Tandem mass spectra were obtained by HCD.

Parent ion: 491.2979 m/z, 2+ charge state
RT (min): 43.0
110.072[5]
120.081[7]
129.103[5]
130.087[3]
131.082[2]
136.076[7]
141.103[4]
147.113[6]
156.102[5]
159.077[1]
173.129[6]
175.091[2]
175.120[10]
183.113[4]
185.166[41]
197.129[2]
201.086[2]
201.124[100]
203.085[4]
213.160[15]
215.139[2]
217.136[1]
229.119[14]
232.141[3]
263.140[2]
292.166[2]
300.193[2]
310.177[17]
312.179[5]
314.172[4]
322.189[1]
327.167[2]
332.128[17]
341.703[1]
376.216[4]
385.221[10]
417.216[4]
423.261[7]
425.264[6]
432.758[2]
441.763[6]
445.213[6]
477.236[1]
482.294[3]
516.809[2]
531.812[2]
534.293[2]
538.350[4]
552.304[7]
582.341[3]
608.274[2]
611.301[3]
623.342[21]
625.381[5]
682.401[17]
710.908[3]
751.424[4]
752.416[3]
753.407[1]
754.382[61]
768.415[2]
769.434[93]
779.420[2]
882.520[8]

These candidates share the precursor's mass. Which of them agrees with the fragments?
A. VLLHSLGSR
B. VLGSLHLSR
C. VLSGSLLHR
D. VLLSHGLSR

C; VLSGSLLHR. Per candidate, the matched b and y ions number 6 for A, 7 for B, 13 for C and 6 for D.

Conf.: 0.99
Marked peaks: 175.120 (y1), 312.179 (y2), 425.264 (y3), 538.350 (y4), 625.381 (y5), 682.401 (y6), 341.703 (y6^2), 769.434 (y7), 385.221 (y7^2), 882.520 (y8), 441.763 (y8^2), 213.160 (b2), 300.193 (b3), 751.424 (y7-H2O), 376.216 (y7-H2O^2), 432.758 (y8-H2O^2), 185.166 (a2), 482.294 (precursor-H2O^2), 173.129 (int. LS-CO), 183.113 (int. LS-H2O), 201.124 (int. LS), 110.072 (imm(H))